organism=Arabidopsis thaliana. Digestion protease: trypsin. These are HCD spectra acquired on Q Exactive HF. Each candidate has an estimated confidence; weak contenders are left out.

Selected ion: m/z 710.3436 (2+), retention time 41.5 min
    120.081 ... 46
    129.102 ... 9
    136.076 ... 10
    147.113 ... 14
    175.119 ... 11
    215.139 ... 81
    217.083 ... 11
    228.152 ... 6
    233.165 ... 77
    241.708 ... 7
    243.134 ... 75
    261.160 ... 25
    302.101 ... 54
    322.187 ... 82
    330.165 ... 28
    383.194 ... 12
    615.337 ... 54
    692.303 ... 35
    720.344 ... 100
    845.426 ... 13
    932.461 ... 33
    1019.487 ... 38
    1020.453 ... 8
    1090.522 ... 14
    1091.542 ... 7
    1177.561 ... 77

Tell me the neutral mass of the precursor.
From (m/z − 1.00728) × 2 we get 1418.673 Da.

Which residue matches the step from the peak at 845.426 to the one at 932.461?
For a gap of 87.035, the match is serine (S), with residue mass 87.032.

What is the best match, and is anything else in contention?
LESASSTEPEELK
Reliability: firm

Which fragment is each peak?
215.14 is a2, 1177.56 is y11, 243.13 is b2, 615.34 is y5, 1019.49 is y9, 932.46 is y8, 330.17 is b3, 1090.52 is y10, 147.11 is y1, 845.43 is y7, 383.19 is b4-H2O, 217.08 is internal ES, 129.10 is y1-H2O

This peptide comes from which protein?
Pre-mRNA-processing factor 39-1 (PRP39-1, Q93ZR3), residues 307 to 319; it is shared, with other genes numbering 5.

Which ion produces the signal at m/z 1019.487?
m/z 1019.487 is identified as y9, representing the last 9 residues (SSTEPEELK), charge 1+.

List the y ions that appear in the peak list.
y1, y5, y7, y8, y9, y10 and y11.

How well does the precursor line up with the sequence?
Theoretical m/z 710.3461; mass error -3.5 ppm.